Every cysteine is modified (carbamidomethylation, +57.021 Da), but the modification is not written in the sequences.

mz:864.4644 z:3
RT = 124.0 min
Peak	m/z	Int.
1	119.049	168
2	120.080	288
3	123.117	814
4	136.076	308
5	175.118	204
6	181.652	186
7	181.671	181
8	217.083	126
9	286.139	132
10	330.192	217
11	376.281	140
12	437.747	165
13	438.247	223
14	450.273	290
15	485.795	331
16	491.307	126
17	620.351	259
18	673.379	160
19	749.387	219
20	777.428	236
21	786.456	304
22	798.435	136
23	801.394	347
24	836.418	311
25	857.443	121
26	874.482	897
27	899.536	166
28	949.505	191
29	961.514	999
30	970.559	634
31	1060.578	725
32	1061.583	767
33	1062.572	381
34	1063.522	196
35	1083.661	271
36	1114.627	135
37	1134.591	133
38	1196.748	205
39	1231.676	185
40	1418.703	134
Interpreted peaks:
ion	m/z
y1+	175.118
y7+	777.428
y8+	874.482
y8++	437.747
y9+	961.514
y10+	1060.578
b8+	798.435
b14+	1418.703
internal LDG	286.139
immonium Y	136.076
y10+ 13C	1061.583
Candidates, best first:
* IGVTAQDLTAYLDGIVSPSASLMIR | 0.90
Modified residues: none | Calculated mass: 2590.3676 Da | Error: +1.4 ppm | Bond coverage: 7 of 24 | Precursor neutral mass: 2590.371 Da

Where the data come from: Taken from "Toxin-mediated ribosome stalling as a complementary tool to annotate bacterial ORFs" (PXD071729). Organism of origin: Mycobacterium tuberculosis H37Rv. The digest was prepared with trypsin. MS used: Orbitrap Eclipse.